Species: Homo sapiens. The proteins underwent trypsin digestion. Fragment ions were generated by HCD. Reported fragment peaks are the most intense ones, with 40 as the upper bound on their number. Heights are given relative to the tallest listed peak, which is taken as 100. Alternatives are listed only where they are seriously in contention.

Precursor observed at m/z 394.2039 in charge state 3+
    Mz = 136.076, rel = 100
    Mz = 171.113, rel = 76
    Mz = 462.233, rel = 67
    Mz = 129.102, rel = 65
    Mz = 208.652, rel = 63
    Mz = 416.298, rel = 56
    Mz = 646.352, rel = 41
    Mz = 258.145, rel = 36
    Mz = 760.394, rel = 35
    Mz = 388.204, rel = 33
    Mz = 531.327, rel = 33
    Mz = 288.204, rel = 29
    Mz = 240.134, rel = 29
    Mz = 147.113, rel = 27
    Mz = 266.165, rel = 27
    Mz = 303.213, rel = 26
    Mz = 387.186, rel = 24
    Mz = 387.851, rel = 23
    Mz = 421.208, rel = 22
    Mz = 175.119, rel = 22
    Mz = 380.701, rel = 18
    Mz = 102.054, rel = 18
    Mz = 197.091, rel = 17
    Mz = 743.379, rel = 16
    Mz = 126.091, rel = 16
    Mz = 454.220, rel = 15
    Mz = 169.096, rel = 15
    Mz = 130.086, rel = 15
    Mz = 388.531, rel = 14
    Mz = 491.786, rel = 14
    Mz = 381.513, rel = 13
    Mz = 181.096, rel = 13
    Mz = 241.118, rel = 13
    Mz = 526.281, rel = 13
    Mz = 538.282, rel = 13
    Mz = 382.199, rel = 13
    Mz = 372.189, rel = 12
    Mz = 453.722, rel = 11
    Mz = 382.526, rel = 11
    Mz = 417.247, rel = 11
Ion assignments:
mz,ion
147.113,y1
303.213,y2
416.298,y3
208.652,y3++
531.327,y4
266.165,y4++
646.352,y5
760.394,y6
380.701,y6++
462.233,y7++
526.281,y8++
258.145,b2
421.208,b3
129.102,y1-H2O
130.086,y1-NH3
372.189,y6-NH3++
453.722,y7-NH3++
240.134,b2-H2O
241.118,b2-NH3
102.054,a1
388.204,prec-H2O+++
388.531,prec-NH3+++
136.076,immonium Y
ID: [+42.0106]-SKYNDDIRK
Est. probability: 0.99
Mods: acetylation on the N-terminus | Elemental formula: C50H81N15O18 | Matched intensity: 69% | Bonds covered: 8 of 8 | From protein: Mitochondrial fission 1 protein (FIS1, Q9Y3D6) | Residues: 45-53 | Observed mass: 1179.590 Da